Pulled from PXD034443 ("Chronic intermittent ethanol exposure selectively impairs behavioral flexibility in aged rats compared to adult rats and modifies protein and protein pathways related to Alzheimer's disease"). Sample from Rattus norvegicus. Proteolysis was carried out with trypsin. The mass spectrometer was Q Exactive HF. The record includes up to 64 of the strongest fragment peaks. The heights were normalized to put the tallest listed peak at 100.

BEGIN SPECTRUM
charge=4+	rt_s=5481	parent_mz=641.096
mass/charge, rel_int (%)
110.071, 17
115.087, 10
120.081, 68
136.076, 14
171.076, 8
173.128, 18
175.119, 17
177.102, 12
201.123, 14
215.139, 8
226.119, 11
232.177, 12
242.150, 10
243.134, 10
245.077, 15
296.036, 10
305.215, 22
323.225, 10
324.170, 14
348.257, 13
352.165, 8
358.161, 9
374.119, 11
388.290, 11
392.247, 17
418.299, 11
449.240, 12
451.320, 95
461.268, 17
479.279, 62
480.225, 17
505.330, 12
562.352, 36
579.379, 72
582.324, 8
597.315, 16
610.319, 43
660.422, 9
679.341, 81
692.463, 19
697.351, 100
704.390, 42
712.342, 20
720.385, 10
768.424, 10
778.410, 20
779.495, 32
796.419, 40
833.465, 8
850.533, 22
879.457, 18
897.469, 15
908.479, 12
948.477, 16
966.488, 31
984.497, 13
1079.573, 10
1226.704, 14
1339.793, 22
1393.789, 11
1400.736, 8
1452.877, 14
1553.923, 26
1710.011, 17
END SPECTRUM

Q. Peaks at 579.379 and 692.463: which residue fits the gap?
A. Between the peaks lies a gap of 113.084, matching leucine or isoleucine (L/I), for which the residue mass is 113.084.

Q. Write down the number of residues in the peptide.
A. Peptide length = 18 residues.

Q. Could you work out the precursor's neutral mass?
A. Mass (neutral) 2560.355 Da, computed as (m/z − 1.00728) × 4.

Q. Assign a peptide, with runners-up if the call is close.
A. (+304.21)-SSMSVTSLEDELQASIQK(+304.21)
Estimated confidence: 99%
Other candidates: none

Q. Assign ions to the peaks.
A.
y1 451.320
y2 579.379
y3 692.463
y4 779.495
y5 850.533
b1 392.247
b2 479.279
b3 610.319
b4 697.351
b5 796.419
b6 897.469
b7 984.497
y2-NH3 562.352
b2-H2O 461.268
b4-H2O 679.341
b5-H2O 778.410
b6-H2O 879.457
b7-H2O 966.488
b8-H2O 1079.573
a3 582.324
a5 768.424
internal VT-CO 173.128
internal VT 201.123
internal LE-CO 215.139
internal LQ 242.150
internal LE 243.134
internal ED 245.077
internal LED 358.161
internal EDE 374.119
tag ion 305.215